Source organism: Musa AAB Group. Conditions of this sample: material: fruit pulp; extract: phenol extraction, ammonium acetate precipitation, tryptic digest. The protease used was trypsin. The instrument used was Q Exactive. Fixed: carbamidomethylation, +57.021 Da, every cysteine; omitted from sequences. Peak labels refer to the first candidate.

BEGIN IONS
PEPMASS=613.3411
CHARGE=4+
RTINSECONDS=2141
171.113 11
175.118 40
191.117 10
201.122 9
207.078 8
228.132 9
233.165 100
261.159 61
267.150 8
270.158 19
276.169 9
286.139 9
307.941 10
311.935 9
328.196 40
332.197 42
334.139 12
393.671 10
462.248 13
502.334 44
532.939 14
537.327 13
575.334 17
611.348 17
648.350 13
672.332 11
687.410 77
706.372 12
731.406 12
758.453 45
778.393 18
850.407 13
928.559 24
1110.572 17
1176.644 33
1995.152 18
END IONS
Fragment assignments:
- 171.11: int AV
- 175.12: y1
- 233.17: a2
- 261.16: b2
- 286.14: int AVD
- 332.20: b3
- 502.33: y4
- 687.41: y6
- 758.45: y7
- 928.56: y9
Interpretation: LFAVDPEGSKHEVIGLAGQTLLR
How sure: 90%
Other possibilities: none
Share of listed intensity explained: 55% | Protein match: (wild Malaysian banana) hypothetical protein (GSMUA_279940.1, A0A804J9C9) | Location: 50-72 | Order not fixed by the main ion series: L1-F2, V4-I14, G15-L16, G18-Q19, T20-L22